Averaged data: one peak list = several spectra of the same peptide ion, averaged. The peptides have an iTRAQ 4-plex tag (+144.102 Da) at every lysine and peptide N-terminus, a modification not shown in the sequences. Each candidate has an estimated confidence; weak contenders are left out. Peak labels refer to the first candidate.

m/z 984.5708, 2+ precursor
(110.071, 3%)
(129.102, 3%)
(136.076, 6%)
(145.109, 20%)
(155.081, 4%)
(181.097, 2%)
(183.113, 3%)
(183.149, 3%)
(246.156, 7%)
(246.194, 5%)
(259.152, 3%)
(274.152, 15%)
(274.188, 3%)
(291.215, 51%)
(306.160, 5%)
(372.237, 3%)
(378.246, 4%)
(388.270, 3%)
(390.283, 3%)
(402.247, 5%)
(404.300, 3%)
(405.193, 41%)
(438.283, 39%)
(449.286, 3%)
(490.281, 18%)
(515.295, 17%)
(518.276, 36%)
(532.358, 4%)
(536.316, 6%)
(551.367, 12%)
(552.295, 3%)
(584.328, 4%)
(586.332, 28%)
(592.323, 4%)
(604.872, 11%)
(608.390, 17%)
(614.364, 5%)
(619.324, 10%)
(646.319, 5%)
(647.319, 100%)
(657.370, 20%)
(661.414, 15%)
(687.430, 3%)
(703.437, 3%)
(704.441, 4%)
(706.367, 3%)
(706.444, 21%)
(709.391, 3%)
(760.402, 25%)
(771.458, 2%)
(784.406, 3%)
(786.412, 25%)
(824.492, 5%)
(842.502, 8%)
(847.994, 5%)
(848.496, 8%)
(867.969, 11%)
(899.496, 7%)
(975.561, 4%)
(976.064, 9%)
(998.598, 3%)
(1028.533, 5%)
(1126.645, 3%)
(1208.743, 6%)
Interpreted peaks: {"b4": 647.319, "y1": 291.215, "b2": 405.193, "y2": 438.283, "b3": 518.276, "b5": 760.402, "cleaved tag": 145.109, "a3": 490.281, "y4": 608.390, "y10++": 661.414, "b1": 274.152, "y3": 551.367, "y9++": 604.872, "a4": 619.324, "p-NH3++": 976.064, "y6": 842.502, "y13++ 13C": 848.496, "a1": 246.156, "y9": 1208.743, "y13++": 847.994, "p-H2O++": 975.561, "int PG": 155.081, "b11++": 709.391, "immonium H": 110.071, "y7": 998.598, "y1-NH3": 274.188, "b8": 1126.645}
First choice: EMIELPLRHPGLFK
P(correct): 0.99
Not ruled out: none
Formula: C86[13C]6H150N22[15N]2O21S
Monoisotopic mass: 1967.1270 Da
Explained intensity: 66%
Bonds covered: 11 of 13

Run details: The origin of the sample is Plasmodium falciparum. Fragmented using HCD.